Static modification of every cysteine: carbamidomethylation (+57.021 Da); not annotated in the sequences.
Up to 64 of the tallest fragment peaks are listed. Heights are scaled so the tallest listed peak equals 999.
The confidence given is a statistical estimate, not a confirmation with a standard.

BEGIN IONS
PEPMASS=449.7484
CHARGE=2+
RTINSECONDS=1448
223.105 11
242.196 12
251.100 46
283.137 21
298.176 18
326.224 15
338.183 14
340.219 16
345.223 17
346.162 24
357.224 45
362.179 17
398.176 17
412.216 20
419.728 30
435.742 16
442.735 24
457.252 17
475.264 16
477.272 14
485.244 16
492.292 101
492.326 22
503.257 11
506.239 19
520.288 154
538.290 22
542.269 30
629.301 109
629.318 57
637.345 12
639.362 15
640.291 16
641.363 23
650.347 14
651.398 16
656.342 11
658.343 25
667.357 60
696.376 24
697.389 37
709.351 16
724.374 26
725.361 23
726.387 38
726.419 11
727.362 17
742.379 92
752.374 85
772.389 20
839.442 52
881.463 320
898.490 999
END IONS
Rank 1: RLSYFGR
Confidence in the match: 99%
Precursor mass error: +0.2 ppm
Intensity explained: 59%
Neutral mass: 897.482 Da
Ion assignments:
242.20 → a2
357.22 → b3
362.18 → y3-NH3
492.29 → a4
503.26 → b4-NH3
520.29 → b4
542.27 → y4
629.30 → y5
639.36 → a5
667.36 → b5
696.38 → a6
724.37 → b6
725.36 → y6-NH3
742.38 → y6
898.49 → precursor

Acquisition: Biological source: Flavobacterium johnsoniae. Sample details: medium: CYE medium. Protein cleavage by trypsin. Instrument: timsTOF Pro.